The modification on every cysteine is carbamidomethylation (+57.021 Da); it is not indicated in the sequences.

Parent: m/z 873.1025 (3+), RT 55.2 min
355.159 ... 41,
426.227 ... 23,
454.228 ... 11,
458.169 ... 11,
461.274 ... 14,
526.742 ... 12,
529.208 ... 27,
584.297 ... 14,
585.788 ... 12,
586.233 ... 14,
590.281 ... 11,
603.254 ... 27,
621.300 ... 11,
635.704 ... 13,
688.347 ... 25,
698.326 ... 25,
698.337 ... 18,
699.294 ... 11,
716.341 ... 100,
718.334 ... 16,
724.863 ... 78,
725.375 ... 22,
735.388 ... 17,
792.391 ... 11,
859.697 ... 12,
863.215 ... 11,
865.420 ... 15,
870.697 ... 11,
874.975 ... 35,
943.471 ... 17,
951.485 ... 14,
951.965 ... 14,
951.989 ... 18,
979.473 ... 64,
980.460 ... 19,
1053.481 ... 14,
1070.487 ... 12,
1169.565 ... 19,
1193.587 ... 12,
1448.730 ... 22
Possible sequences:
  QASMGAGIPQEVPASTINMICGSGLK (prob. 90%)
Theoretical neutral mass: 2616.2710 Da
Cleavages seen: 9 of 25
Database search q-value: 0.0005
Protein's organism: Candidatus Lokiarchaeum
Precursor neutral mass: 2616.286 Da
Order taken from the database: Q1-G7, P9-E11, P13-S15, T16-I17, M19-I20, G22-K26
Peaks accounted for:
355.159 ... 41 = int(PQE),
426.227 ... 23 = unassigned,
454.228 ... 11 = int(PQEV),
458.169 ... 11 = b(5)-NH3,
461.274 ... 14 = y(5),
526.742 ... 12 = unassigned,
529.208 ... 27 = b(6)-NH3,
584.297 ... 14 = unassigned,
585.788 ... 12 = unassigned,
586.233 ... 14 = b(7)-NH3,
590.281 ... 11 = unassigned,
603.254 ... 27 = b(7),
621.300 ... 11 = y(6),
635.704 ... 13 = unassigned,
688.347 ... 25 = a(8),
698.326 ... 25 = b(8)-H2O,
698.337 ... 18 = unassigned,
699.294 ... 11 = unassigned,
716.341 ... 100 = b(8),
718.334 ... 16 = unassigned,
724.863 ... 78 = y(14)^2,
725.375 ... 22 = unassigned,
735.388 ... 17 = unassigned,
792.391 ... 11 = unassigned,
859.697 ... 12 = unassigned,
863.215 ... 11 = unassigned,
865.420 ... 15 = y(8),
870.697 ... 11 = unassigned,
874.975 ... 35 = unassigned,
943.471 ... 17 = unassigned,
951.485 ... 14 = y(18)^2,
951.965 ... 14 = unassigned,
951.989 ... 18 = y(18)^2 isotope,
979.473 ... 64 = y(9),
980.460 ... 19 = unassigned,
1053.481 ... 14 = b(11)-NH3,
1070.487 ... 12 = b(11),
1169.565 ... 19 = b(12),
1193.587 ... 12 = y(11),
1448.730 ... 22 = y(14)

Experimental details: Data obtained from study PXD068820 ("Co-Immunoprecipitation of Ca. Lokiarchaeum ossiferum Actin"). Organism: Candidatus Lokiarchaeum ossiferum. The sample: material: formaldehyde-crosslinked cell lysate; treatment: IgG beads (control); extract: immunoprecipitation, on-bead digest. Peptides were produced with trypsin as the protease. The data come from timsTOF HT.